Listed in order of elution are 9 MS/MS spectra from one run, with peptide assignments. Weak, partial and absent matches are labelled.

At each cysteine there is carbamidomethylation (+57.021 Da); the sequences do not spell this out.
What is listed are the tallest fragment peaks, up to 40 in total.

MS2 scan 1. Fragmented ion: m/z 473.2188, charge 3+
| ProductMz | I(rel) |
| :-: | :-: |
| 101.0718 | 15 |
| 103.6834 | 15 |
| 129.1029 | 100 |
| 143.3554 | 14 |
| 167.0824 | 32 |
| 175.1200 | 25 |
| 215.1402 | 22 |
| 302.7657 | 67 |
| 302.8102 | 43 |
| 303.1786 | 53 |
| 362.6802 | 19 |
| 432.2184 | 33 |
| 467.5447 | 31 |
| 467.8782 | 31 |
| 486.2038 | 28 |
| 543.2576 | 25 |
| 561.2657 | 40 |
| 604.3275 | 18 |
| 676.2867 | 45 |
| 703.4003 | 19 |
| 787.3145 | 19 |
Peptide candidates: {"[Gln->pyro-Glu]-QMKDKQDEEQR": "good, 95%"}
Labelled peaks:
  303.1786 y2
  676.2867 y5
  561.2657 y4
  432.2184 y3
  467.8782 parent-NH3^3+ isotope
  467.5447 parent-NH3^3+
  486.2038 b4
  175.1200 y1
  543.2576 y4-H2O
  362.6802 b6-H2O^2+
  787.3145 y6-NH3
  101.0718 imm. Q

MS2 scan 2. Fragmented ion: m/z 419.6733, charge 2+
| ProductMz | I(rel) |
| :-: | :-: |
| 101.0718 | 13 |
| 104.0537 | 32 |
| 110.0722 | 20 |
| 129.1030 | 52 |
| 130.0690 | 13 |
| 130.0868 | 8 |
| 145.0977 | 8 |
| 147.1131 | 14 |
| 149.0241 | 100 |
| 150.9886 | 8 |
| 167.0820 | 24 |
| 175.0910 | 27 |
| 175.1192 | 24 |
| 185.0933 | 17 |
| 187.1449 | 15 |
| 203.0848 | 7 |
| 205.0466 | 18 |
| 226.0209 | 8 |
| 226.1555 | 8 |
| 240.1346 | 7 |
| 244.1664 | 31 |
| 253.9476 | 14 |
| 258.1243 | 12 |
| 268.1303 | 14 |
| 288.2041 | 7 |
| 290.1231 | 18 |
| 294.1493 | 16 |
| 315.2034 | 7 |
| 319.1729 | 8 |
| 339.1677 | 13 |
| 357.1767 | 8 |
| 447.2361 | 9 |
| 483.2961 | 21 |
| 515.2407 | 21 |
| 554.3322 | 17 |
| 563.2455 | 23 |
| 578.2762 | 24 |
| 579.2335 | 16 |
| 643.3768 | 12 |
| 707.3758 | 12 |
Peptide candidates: not identified

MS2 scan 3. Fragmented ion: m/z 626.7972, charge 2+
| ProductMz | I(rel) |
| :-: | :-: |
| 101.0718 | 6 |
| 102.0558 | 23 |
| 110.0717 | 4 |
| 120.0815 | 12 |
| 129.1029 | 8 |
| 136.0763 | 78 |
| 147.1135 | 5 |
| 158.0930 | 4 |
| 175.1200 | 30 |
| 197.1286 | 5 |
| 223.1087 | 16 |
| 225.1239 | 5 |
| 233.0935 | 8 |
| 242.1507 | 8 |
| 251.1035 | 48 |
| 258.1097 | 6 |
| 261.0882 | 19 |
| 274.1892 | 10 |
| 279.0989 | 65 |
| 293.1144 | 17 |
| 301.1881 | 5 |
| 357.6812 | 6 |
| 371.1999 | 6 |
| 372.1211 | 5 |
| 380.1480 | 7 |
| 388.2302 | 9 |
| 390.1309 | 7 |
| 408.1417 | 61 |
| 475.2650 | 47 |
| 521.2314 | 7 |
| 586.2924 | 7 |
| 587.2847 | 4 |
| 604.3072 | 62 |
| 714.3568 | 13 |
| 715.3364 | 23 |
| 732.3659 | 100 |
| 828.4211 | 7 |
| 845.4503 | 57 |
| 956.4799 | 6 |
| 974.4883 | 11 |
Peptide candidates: not identified

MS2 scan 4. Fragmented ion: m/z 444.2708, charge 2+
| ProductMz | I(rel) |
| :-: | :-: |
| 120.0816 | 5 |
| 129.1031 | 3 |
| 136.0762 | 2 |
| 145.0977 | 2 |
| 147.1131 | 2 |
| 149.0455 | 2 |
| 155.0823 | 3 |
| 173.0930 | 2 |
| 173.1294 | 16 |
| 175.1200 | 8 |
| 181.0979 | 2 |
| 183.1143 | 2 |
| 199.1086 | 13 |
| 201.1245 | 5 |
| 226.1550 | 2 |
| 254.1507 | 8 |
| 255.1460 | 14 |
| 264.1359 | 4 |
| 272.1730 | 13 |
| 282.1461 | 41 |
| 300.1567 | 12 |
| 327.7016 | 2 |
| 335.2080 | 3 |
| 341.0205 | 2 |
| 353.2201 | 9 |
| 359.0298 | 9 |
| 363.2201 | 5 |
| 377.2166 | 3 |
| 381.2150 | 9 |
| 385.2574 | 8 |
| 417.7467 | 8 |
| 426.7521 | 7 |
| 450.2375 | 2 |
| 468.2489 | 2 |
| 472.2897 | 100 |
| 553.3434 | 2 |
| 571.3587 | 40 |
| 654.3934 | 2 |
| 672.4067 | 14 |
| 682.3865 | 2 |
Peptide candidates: {"PKKAGATSK": "speculative, 20%", "KSTSVPLR": "speculative, 10%", "KTSSVPLR": "speculative, 5%", "something else": "fair, 65%"}
Labelled peaks for the leading candidate:
  129.1031 y1-H2O
  226.1550 b2
  553.3434 b6
  327.7016 b7^2+
  147.1131 y1
  654.3934 b7

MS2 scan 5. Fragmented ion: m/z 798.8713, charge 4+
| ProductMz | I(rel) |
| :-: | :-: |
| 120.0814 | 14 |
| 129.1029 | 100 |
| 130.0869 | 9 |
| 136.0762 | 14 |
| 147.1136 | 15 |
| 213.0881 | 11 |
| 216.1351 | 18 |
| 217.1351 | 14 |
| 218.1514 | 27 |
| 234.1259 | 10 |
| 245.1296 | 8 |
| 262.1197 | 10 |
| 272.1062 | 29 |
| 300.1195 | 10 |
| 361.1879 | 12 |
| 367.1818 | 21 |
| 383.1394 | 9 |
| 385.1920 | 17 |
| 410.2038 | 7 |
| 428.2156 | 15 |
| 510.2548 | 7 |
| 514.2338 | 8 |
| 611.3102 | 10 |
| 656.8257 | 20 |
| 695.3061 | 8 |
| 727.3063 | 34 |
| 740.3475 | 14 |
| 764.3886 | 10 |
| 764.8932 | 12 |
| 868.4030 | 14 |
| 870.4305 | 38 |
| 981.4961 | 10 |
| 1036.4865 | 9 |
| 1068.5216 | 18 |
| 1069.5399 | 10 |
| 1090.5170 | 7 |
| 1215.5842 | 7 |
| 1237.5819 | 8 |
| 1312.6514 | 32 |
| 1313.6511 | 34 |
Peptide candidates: not identified

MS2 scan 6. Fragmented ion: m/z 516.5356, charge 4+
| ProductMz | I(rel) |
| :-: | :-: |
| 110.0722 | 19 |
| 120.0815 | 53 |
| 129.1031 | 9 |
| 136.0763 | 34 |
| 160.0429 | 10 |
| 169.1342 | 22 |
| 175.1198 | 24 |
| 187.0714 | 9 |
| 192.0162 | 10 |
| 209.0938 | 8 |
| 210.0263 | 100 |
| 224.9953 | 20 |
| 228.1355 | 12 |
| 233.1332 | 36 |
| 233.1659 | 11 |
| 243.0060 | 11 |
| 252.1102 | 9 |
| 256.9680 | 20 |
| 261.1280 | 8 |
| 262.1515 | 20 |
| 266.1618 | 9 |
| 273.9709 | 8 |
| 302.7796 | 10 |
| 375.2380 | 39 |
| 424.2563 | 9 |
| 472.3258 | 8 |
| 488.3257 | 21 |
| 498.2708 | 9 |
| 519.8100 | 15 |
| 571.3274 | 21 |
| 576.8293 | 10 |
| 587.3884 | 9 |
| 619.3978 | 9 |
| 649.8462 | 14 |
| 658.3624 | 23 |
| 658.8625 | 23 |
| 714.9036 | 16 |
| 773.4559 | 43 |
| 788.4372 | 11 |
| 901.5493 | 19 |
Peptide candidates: {"M[Oxidation]IGGLFIYNHKGEVLISR": "firm, 99%"}
Labelled peaks:
  120.0815 imm. F
  773.4559 y7
  375.2380 y3
  233.1332 a2
  136.0763 imm. Y
  175.1198 y1
  658.8625 y11^2+ isotope
  658.3624 y11^2+
  488.3257 y4
  571.3274 b6-CH4SO
  262.1515 y2
  110.0722 imm. H
  901.5493 y8
  714.9036 y12^2+
  519.8100 y9^2+
  649.8462 y11-NH3^2+
  228.1355 internal-IGG
  788.4372 y13^2+
  576.8293 y10^2+
  587.3884 y5
  252.1102 internal-NH
  266.1618 internal-HK
  187.0714 internal-GE
  424.2563 b5-CH4SO
  261.1280 b2

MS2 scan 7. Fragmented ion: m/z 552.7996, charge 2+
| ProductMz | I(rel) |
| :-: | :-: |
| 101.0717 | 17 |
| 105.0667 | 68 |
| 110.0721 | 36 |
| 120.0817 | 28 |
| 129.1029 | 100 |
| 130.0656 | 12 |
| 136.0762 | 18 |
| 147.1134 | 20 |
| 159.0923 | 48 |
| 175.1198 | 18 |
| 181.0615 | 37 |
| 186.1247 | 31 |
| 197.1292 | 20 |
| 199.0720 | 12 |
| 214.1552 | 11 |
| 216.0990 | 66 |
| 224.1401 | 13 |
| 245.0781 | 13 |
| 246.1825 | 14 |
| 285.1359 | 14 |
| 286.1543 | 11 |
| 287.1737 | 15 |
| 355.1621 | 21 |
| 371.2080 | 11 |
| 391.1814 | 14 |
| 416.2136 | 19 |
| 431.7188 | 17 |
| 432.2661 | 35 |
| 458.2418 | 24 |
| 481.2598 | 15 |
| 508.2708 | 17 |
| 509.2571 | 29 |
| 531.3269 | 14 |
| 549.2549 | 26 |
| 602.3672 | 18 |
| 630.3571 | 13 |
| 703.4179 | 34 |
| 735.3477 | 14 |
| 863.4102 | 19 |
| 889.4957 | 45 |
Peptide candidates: {"SQWTAVWVK": "firm, 99%"}
Labelled peaks:
  129.1029 y1-H2O
  216.0990 b2
  159.0923 imm. W
  889.4957 y7
  432.2661 y3
  703.4179 y6
  458.2418 internal-WTAV
  147.1134 y1
  602.3672 y5
  101.0717 imm. Q
  246.1825 y2
  531.3269 y4
  199.0720 b2-NH3

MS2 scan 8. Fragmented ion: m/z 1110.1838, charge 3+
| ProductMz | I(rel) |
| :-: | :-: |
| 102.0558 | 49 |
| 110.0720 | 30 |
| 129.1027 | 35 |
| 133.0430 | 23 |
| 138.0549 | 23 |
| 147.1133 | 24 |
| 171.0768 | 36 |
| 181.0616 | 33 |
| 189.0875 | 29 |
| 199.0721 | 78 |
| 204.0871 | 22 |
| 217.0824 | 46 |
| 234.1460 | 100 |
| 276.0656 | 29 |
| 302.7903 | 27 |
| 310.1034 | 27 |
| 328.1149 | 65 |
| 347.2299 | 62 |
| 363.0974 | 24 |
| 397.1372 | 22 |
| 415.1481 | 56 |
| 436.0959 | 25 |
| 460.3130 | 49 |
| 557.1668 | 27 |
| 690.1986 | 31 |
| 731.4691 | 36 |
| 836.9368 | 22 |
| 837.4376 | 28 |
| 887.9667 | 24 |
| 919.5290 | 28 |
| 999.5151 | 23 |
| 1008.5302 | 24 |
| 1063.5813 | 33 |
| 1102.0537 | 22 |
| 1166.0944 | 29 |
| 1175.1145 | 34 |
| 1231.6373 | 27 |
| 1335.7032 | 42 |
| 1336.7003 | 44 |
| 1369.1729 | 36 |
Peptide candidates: unknown

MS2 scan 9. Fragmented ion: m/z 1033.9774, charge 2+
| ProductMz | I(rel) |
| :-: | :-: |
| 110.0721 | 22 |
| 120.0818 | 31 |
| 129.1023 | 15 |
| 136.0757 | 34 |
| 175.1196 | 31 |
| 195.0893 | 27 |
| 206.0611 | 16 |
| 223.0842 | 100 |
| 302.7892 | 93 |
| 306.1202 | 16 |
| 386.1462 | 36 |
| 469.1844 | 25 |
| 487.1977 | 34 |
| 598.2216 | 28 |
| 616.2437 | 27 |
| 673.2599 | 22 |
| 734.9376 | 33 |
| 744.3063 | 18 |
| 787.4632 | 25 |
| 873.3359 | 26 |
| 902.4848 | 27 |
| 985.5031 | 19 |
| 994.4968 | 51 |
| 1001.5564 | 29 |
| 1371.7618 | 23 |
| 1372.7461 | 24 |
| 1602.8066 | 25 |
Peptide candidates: no peptide assigned

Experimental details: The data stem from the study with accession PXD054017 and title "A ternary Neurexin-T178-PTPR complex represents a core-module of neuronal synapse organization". The study's record names Mus musculus and Rattus norvegicus. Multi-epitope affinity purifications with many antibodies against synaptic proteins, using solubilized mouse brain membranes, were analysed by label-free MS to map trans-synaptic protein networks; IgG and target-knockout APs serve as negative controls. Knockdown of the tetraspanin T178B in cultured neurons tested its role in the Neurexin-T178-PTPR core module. The protease used was trypsin. Ions fragmented via HCD.